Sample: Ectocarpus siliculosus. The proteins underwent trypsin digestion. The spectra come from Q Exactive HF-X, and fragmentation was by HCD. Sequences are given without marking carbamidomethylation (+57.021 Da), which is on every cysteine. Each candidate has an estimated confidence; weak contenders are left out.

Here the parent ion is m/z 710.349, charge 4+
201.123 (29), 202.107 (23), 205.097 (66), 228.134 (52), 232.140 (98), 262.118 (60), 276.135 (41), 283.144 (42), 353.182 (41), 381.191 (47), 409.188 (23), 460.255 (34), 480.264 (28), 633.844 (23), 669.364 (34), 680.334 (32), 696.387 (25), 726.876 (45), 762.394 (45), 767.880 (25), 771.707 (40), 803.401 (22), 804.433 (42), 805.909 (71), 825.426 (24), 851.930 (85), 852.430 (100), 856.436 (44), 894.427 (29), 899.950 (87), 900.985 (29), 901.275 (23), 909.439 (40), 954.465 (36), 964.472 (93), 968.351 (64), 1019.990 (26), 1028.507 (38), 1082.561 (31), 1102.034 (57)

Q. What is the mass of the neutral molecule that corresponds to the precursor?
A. The m/z less the proton mass (1.00728), all multiplied by 4, is 2837.367 Da.

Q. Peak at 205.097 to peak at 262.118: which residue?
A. The spacing of 57.021 matches glycine (G), whose residue mass is 57.021.

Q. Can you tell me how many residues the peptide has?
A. The peptide is 26 residues long.

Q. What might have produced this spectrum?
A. GFGFVQFQESTSADAALKEEHVIDGR
Reliability: 0.99

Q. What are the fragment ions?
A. 205.10 b2 | 228.13 int(VQ) | 232.14 y2 | 262.12 b3 | 276.14 int(QF) | 381.19 a4 | 409.19 b4 | 460.26 y4 | 633.84 y11²⁺ | 669.36 y12²⁺ | 726.88 y13²⁺ | 762.39 y14²⁺ | 805.91 y15²⁺ | 825.43 y7 | 856.44 y16²⁺ | 899.95 y17²⁺ | 954.47 y8 | 964.47 y18²⁺ | 1019.99 y19-NH3²⁺ | 1028.51 y19²⁺ | 1082.56 y9 | 1102.03 y20²⁺

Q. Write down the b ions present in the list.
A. b2, b3 and b4.

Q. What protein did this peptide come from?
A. RNA-binding protein, putative (Esi_0208_0011, D7FQT7), residues 103 to 128.

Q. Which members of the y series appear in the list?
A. y2, y4, y7, y8, y9, y11, y12, y13, y14, y15, y16, y17, y18, y19 and y20.

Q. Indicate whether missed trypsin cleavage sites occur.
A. Yes: after K18 (1 in all).